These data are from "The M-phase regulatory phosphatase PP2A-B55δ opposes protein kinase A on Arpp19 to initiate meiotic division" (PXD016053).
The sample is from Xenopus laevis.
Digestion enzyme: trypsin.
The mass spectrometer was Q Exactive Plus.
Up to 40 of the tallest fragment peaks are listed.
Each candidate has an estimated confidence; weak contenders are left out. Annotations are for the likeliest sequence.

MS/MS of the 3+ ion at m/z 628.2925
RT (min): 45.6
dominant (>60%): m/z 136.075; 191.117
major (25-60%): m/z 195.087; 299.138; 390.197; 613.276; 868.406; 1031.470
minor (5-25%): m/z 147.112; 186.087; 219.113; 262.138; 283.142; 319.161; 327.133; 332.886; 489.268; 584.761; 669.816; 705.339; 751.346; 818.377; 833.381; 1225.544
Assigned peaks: 136.075: imm Y | 147.112: y1+ | 191.117: a2+ | 195.087: int(GH) | 219.113: b2+ | 262.138: y2+ | 299.138: int(YY-CO) | 319.161: y3+ | 327.133: int(YY) | 390.197: y4+ | 489.268: y5+ | 584.761: y10++ | 613.276: y11++ | 669.816: y12++ | 705.339: y7+ | 751.346: y13++ | 868.406: y8+ | 1031.470: y9+ | 1225.544: y11+
Best hit: AFYYLGHYYSEVAGDK (prob. 0.99)
PTMs: none | Molecular formula: C90H119N19O26 | Theoretical neutral mass: 1881.8574 Da | Mass error: -0.9 ppm | Bonds covered: 13 of 15 | Order not fixed by the main ion series: A1-F2, S10-E11